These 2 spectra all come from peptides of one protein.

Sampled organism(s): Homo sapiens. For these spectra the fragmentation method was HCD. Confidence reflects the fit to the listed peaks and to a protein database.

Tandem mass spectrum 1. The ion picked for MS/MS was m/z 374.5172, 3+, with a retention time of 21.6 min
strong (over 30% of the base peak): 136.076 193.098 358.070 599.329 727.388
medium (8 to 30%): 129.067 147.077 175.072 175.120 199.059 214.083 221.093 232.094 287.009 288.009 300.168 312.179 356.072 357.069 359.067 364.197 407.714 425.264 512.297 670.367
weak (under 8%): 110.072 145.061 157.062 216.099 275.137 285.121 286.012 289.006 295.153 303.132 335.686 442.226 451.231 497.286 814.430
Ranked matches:
  GYSSGASSLHR: 99%
Assigned peaks:
imm(H) 110.072
internal-GA 129.067
imm(Y) 136.076
internal-SG 145.061
internal-SS-CO 147.077
internal-SS-H2O 157.062
internal-SS 175.072
y1+ 175.120
a2+ 193.098
internal-SSG-H2O 214.083
internal-SGA 216.099
b2+ 221.093
internal-SSG 232.094
y2-NH3+ 295.153
y5++ 300.168
internal-SSGA 303.132
y2+ 312.179
y6++ 335.686
y7++ 364.197
y8++ 407.714
y3+ 425.264
y9-H2O++ 442.226
y9++ 451.231
y4+ 512.297
y5+ 599.329
y6+ 670.367
y7+ 727.388

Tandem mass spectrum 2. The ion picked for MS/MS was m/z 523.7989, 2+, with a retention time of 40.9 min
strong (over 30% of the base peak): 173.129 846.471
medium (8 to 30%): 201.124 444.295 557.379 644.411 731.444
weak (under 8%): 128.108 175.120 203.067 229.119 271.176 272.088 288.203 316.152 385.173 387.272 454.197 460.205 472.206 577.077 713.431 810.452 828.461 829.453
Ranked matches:
  SIDSSLGVLR: 99%
Assigned peaks:
a2+ 173.129
y1+ 175.120
b2+ 201.124
internal-DS 203.067
internal-ID 229.119
y2-NH3+ 271.176
y2+ 288.203
b3+ 316.152
b4-H2O+ 385.173
y3+ 387.272
y4+ 444.295
b5-H2O+ 472.206
y5+ 557.379
y6+ 644.411
y7-H2O+ 713.431
y7+ 731.444
y8-H2O+ 828.461
y8+ 846.471

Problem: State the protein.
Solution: Dipeptidase 1 (DPEP1, P16444).

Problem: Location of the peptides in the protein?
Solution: SIDSSLGVLR (145-154), GYSSGASSLHR (382-392).

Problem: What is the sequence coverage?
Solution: The sequence coverage is 21 of 411 residues, equal to 5%.